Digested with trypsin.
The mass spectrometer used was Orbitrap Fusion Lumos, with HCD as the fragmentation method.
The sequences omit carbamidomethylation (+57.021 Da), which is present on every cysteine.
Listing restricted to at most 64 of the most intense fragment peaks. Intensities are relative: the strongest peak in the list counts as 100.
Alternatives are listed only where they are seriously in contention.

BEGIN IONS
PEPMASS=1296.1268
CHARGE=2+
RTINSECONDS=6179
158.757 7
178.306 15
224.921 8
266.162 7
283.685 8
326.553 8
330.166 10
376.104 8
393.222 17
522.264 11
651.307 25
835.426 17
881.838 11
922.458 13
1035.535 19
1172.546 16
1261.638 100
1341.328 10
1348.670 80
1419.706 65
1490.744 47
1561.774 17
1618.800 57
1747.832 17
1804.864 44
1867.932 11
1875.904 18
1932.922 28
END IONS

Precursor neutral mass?
2590.239 Da [(m/z − 1.00728) × 2].

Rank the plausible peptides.
LSLESEGAGEGAAASPELSALEEAFR
How sure: confident, 99%

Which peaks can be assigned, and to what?
internal SLE 330.17; y3+ 393.22; y4+ 522.26; y5+ 651.31; y7+ 835.43; y8+ 922.46; y9+ 1035.54; b13+ 1172.55; y11+ 1261.64; y12+ 1348.67; y13+ 1419.71; y14+ 1490.74; y15+ 1561.77; y16+ 1618.80; y17+ 1747.83; y18+ 1804.86; y19+ 1875.90; y20+ 1932.92

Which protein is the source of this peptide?
Tubulin polymerization-promoting protein (TPPP, O94811), residues 31 to 56.

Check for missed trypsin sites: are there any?
Missed sites: 0.

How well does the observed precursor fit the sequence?
Theoretical m/z = 1296.1272, thus error = -0.3 ppm.

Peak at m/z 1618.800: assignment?
Ion: y16+. m/z: 1618.800. Corresponds to the last 16 residues (GAAASPELSALEEAFR), charge 1+.